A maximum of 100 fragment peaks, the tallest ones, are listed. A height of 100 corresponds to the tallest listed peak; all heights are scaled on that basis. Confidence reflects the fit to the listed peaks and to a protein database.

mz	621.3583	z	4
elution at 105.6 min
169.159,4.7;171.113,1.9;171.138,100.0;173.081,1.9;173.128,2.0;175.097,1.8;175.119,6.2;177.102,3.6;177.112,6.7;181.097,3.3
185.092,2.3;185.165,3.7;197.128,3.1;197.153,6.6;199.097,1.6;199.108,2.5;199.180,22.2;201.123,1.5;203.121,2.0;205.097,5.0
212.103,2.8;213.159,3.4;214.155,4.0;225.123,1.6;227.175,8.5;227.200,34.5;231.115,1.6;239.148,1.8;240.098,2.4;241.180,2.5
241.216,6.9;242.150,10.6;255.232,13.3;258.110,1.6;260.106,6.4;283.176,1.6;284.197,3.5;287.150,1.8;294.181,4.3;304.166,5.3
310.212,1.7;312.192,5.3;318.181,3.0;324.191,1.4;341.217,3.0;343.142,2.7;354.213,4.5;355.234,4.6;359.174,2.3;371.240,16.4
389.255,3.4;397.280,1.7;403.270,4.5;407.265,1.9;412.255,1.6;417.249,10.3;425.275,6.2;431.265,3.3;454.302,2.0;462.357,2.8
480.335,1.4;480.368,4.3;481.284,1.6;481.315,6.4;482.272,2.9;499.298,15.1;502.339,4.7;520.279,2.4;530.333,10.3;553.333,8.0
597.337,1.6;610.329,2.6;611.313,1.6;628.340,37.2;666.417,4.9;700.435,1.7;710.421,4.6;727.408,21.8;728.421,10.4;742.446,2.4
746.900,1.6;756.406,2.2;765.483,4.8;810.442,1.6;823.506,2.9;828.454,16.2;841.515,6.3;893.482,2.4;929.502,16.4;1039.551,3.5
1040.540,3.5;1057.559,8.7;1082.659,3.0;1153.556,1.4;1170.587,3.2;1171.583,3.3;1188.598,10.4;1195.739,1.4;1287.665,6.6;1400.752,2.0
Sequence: IIGFVPTILQIVMQTTVEQPVR (prob. 99%)
Modified residues: none | Formula: C114H192N28O31S | Calculated monoisotopic mass: 2481.4029 Da | Precursor mass error: +0.5 ppm | Share of listed intensity explained: 60% | Cleavages seen: 16 of 21 | Protein: GH01576p (msk, Q86NK4) | Organism: Drosophila melanogaster | Observed mass: 2481.404 Da
Ion assignments: 171.113: internal IG, 173.128: internal TV-CO, 175.119: y1, 177.102: internal GF-CO, 181.097: internal PT-H2O, 185.165: internal IV-CO, 197.128: internal VP, 199.108: internal PT, 199.180: a2, 201.123: internal TV, 203.121: internal VM-CO, 205.097: internal GF, 213.159: internal IV, 214.155: internal LQ-CO, 227.175: b2, 231.115: internal VM, 240.098: internal EQ-H2O, 242.150: internal LQ, 258.110: internal EQ, 260.106: internal MQ, 284.197: b3, 294.181: internal PTI-H2O, 304.166: internal GFV, 312.192: internal PTI, 318.181: internal IGF, 341.217: internal QIV, 354.213: y3-NH3, 355.234: internal ILQ, 359.174: internal VMQ, 371.240: y3, 403.270: a4, 417.249: internal IGFV, 425.275: internal PTIL, 431.265: b4, 454.302: internal LQIV, 481.284: y4-H2O, 482.272: y4-NH3, 499.298: y4, 502.339: a5, 520.279: y9-H2O++, 530.333: b5, 553.333: internal PTILQ, 610.329: y5-H2O, 611.313: y5-NH3, 628.340: y5, 666.417: internal PTILQI, 710.421: b7-H2O, 727.408: y6, 810.442: y7-H2O, 823.506: b8-H2O, 828.454: y7, 841.515: b8, 929.502: y8, 1039.551: y9-H2O, 1040.540: y9-NH3, 1057.559: y9, 1082.659: b10, 1170.587: y10-H2O, 1171.583: y10-NH3, 1188.598: y10, 1195.739: b11, 1287.665: y11, 1400.752: y12

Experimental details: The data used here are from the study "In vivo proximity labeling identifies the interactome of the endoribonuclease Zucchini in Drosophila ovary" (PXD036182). Sample origin: Drosophila melanogaster. Sample conditions: material: ovary; genotype: transgenic Zucchini-TurboID; treatment: bait: Zucchini-TurboID; extract: streptavidin-enriched biotinylated peptides. Digestion enzyme: trypsin. Spectra were recorded on Orbitrap Eclipse using HCD fragmentation.